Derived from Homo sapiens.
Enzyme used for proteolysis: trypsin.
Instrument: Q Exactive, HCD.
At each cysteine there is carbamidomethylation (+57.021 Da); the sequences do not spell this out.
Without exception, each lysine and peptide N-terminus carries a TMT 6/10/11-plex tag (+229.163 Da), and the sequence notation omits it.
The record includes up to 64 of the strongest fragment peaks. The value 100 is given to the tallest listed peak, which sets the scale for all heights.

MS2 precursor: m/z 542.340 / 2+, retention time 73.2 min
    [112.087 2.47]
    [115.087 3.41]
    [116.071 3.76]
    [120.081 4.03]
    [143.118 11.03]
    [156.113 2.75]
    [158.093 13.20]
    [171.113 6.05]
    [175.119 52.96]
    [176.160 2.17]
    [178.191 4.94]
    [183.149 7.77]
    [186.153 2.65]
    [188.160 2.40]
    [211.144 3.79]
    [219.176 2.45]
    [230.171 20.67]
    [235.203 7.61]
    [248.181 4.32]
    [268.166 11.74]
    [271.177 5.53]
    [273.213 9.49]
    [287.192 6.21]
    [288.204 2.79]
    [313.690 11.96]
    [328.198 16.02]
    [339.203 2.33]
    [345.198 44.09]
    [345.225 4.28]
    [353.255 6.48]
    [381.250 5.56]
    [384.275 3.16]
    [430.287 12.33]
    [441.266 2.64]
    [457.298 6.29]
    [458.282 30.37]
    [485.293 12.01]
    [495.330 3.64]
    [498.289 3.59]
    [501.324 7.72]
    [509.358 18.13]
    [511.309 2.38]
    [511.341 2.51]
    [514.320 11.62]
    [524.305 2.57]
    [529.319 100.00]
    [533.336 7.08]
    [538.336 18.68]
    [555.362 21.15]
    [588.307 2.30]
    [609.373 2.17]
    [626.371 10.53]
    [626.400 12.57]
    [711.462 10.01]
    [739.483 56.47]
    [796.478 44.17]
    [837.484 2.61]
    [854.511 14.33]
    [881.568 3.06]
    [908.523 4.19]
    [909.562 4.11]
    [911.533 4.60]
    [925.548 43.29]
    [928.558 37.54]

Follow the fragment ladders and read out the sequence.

The neutral mass calculated from the precursor m/z 542.340 and charge 2+ is 1082.665 Da.

The y-ion series, read from the C-terminus, with a start of 19.018 (water plus a proton):
y1 175.119: +156.101 = R
y2 288.204: +113.085 = L/I
y3 345.225: +57.021 = G
y5 555.362: +210.137 = a gap that may be L/I + P (this step gives no order)
y6 626.400: +71.038 = A
y7 739.483: +113.083 = L/I
MH+ exceeds the last y ion by 344.19, corresponding to D with the terminal +229.16

b-ion ladder, read starting at the N-terminus, from a single proton (1.007):
b1 345.198: +344.191 = D with the terminal +229.16
b2 458.282: +113.084 = L/I
b3 529.319: +71.037 = A
b4 626.371: +97.052 = P
b6 796.478: +170.107 = a gap that may be A + V, or G + L/I (this step gives no order)
b7 909.562: +113.084 = L/I
Last b ion to whole peptide (MH+, less water): 156.10 = R

The complement of y 345.225 lies 113.08 from b 626.371: L/I

Peptide: DLAPIGIR | calculated mass: 1082.665 Da. The masses do not tell L from I, so that choice is not read from the ladders.

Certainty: secure
Marked peaks: immonium R-NH3 (112.087) | int IG-CO (143.118) | y1-NH3 (158.093) | int IG (171.113) | y1 (175.119) | int PI-CO (183.149) | int PI (211.144) | cleaved tag (230.171) | int PIG (268.166) | y2-NH3 (271.177) | y2 (288.204) | y3-NH3 (328.198) | int APIG (339.203) | b1 (345.198) | y3 (345.225) | int PIGI (381.250) | a2 (430.287) | b2 (458.282) | a3 (501.324) | b3-H2O (511.309) | b3 (529.319) | precursor-H2O++ (533.336) | y5-NH3 (538.336) | y5 (555.362) | y6-NH3 (609.373) | b4 (626.371) | y6 (626.400) | y7 (739.483) | b6 (796.478) | a7 (881.568) | b7 (909.562)